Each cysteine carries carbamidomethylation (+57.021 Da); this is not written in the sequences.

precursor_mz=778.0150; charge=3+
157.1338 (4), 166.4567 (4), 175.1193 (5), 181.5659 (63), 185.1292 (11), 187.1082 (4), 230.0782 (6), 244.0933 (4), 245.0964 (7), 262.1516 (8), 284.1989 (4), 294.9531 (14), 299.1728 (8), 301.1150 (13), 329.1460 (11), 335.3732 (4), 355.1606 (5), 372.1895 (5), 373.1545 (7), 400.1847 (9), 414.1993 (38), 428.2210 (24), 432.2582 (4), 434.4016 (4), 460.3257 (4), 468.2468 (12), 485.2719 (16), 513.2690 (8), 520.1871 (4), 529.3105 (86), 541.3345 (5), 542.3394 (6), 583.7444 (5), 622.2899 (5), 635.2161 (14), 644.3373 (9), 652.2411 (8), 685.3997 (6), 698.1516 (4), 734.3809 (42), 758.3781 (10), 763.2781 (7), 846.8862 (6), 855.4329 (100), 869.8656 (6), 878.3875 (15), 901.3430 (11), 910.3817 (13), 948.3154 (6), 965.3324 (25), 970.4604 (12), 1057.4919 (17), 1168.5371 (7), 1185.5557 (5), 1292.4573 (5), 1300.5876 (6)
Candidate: LANDVPM(+15.99)QM(+15.99)DQSDPNDPK(+42.01)SR (very strong, 99%)
Mods: oxidation on M7, oxidation on M9 and acetylation on K18; Monoisotopic mass: 2331.0107 Da; Explained intensity: 64%; Protein: Protein transport protein SEC24 (SEC24, P40482); Location: 258-277; Taxon: Saccharomyces cerevisiae; Observed mass: 2331.023 Da
What each peak is: a2+ at 157.1338, y1+ at 175.1193, b2+ at 185.1292, ND internal at 230.0782, DQ internal at 244.0933, PM(+15.99) internal at 245.0964, y2+ at 262.1516, b3+ at 299.1728, AND internal at 301.1150, NDV internal at 329.1460, PM(+15.99)Q internal at 373.1545, ANDV internal at 400.1847, b4+ at 414.1993, y7++ at 428.2210, y3+ at 432.2582, a5+ at 485.2719, b5+ at 513.2690, PM(+15.99)QM(+15.99) internal at 520.1871, y4+ at 529.3105, PM(+15.99)QM(+15.99)D internal at 635.2161, y5+ at 644.3373, y6+ at 758.3781, PM(+15.99)QM(+15.99)DQ internal at 763.2781, y7+ at 855.4329, y15-CH4SO++ at 878.3875, y15++ at 910.3817, y8+ at 970.4604, y9+ at 1057.4919, y10+ at 1185.5557, y11+ at 1300.5876

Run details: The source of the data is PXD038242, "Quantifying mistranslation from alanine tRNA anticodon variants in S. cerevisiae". The material is from Saccharomyces cerevisiae. Sample details: material: cells; medium: medium lacking leucine and uracil. The digestion used trypsin. Fragmentation: HCD; instrument: Orbitrap Eclipse.